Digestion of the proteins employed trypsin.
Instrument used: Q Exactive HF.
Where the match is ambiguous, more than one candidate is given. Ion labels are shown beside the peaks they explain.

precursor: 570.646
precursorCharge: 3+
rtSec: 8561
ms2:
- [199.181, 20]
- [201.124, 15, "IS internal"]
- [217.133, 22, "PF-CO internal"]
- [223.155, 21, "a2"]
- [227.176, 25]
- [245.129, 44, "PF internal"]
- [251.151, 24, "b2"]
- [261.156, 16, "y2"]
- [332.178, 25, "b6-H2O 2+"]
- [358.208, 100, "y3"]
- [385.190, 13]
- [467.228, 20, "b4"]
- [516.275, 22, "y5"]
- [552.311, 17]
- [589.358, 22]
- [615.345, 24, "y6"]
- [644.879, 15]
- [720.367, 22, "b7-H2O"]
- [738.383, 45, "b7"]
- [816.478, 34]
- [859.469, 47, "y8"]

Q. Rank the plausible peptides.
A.
1. HISEITGLPFVSAPNK | 0.99

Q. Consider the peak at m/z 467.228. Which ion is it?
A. For m/z 467.228, the assignment is b4: the first 4 residues (HISE), charge 1+.

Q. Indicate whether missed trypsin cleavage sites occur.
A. Missed sites: 0.

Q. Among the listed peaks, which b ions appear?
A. b2, b4 and b7.